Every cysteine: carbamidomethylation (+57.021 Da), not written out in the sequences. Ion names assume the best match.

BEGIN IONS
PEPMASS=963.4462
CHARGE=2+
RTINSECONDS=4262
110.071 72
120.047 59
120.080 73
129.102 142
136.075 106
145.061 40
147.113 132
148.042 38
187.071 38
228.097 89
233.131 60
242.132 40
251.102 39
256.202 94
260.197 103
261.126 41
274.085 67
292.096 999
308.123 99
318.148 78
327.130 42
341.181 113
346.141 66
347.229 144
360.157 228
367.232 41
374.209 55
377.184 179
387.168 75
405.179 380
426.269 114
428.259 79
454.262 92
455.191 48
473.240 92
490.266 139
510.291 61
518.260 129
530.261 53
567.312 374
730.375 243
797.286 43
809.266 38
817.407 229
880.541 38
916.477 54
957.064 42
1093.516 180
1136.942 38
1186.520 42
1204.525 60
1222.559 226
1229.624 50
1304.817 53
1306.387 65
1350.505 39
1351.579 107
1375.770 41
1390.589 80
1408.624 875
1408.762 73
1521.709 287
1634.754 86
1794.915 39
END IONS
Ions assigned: 147.113 y1; 260.197 y2; 347.229 y3; 510.291 y4; 567.312 y5; 730.375 y6; 817.407 y7; 1093.516 y9; 1222.559 y10; 1408.624 y12; 1521.709 y13; 145.061 b2; 292.096 b3; 405.179 b4; 518.260 b5; 129.102 y1-H2O; 228.097 b3-CH4SO; 274.085 b3-H2O; 341.181 b4-CH4SO; 387.168 b4-H2O; 454.262 b5-CH4SO; 377.184 a4; 490.266 a5; 187.071 internal GE; 233.131 internal M[Oxidation]L-CO; 251.102 internal SY; 261.126 internal M[Oxidation]L; 308.123 internal SYG; 318.148 internal GM[Oxidation]L; 374.209 internal M[Oxidation]LL; 455.191 internal FSYG; 120.080 Imm-F; 136.075 Imm-Y
Proposed peptide: SGM[Oxidation]LLGEEEFSYGYSLK [very strong]
Mods: oxidation on M3
Molecular formula: C86H128N18O30S
Intensity explained: 75%
Cleavages seen: 13 of 16
Protein: Heterogeneous nuclear ribonucleoprotein U (HNRNPU, Q00839)
Residues: 368-384
Species: Homo sapiens
Order not shown by the fragments: S1-G2, G6-E7, E9-F10

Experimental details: Sample species: Homo sapiens. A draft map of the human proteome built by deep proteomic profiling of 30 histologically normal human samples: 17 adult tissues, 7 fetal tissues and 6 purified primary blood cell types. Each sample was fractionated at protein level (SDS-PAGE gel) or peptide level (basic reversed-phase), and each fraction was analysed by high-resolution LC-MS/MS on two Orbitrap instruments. Peptide fragmentation: HCD.